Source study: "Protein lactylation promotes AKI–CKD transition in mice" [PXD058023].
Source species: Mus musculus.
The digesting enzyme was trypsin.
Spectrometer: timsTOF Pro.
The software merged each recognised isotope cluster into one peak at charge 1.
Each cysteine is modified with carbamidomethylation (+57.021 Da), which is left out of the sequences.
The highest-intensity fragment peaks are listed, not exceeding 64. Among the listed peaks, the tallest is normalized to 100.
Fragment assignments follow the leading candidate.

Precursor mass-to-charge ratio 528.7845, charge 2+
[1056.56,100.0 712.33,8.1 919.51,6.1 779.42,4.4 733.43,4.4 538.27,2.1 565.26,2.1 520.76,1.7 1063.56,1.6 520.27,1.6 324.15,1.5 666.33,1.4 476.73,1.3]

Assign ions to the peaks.
733.43 is y5, 919.51 is y6 +W, 324.15 is b2 +HW, 538.27 is b3 +K(+86.04), 666.33 is b4 +Q, 779.42 is b5 +L, 520.27 is parent-NH3²⁺, 1056.56 is parent

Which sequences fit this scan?
HWK(+86.04)QLMK 90%

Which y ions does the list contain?
y5 and y6.